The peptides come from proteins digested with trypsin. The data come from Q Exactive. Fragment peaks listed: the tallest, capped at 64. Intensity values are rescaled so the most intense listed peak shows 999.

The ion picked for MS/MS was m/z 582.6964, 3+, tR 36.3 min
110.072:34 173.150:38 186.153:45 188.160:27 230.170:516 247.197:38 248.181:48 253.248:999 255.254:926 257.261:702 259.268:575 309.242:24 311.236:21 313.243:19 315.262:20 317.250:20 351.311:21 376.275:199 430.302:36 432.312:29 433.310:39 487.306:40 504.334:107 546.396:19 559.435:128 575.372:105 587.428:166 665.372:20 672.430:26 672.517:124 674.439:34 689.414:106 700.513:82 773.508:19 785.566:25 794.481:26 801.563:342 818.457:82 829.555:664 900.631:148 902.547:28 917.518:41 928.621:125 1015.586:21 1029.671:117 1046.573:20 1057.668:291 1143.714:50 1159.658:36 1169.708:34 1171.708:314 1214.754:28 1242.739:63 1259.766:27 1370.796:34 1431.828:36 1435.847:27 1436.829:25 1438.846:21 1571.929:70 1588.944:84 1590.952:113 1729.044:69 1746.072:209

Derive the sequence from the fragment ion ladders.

A precursor at m/z 582.6964 with charge 3+ means a neutral mass of 1745.067 Da.

For the y series, read from the C-terminus and start from water plus a proton (19.018):
y1 376.275: +357.257 = K(+229.16)
y2 504.334: +128.059 = Q
y3 575.372: +71.038 = A
y4 689.414: +114.042 = N
y5 818.457: +129.043 = E
y6 917.518: +99.061 = V
y7 1046.573: +129.055 = E
y8 1159.658: +113.085 = L/I
The whole peptide (MH+) lies 586.42 above the last y ion, matching K(+229.16) with the terminal +229.16

b series | from N-terminus | start H+ (1.007):
b1 587.428: +586.421 = K(+229.16) with the terminal +229.16
b2 700.513: +113.085 = L/I
b3 829.555: +129.042 = E
b4 928.621: +99.066 = V
b5 1057.668: +129.047 = E
b6 1171.708: +114.040 = N
b7 1242.739: +71.031 = A
b8 1370.796: +128.057 = Q
From the last b ion up to MH+ less water: 357.27 = K(+229.16)

Result: (tmt)-K(tmt)LEVENAQK(tmt), 1745.066 Da (calculated). The steps do not tell L from I, so the letters chosen there are not shown by the ladders.

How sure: secure, 99%
Matched peaks:
| m/z | ion |
|---|---|
| 829.555 | b3 |
| 230.170 | whole tag |
| 801.563 | a3 |
| 1171.708 | b6 |
| 1057.668 | b5 |
| 1746.072 | p |
| 376.275 | y1 |
| 587.428 | b1 |
| 900.631 | a4 |
| 559.435 | a1 |
| 928.621 | b4 |
| 672.517 | a2 |
| 1029.671 | a5 |
| 504.334 | y2 |
| 689.414 | y4 |
| 575.372 | y3 |
| 818.457 | y5 |
| 700.513 | b2 |
| 1242.739 | b7 |
| 1143.714 | a6 |
| 917.518 | y6 |
| 487.306 | y2-NH3 |
| 1159.658 | y8 |
| 1370.796 | b8 |
| 1214.754 | a7 |
| 1046.573 | y7 |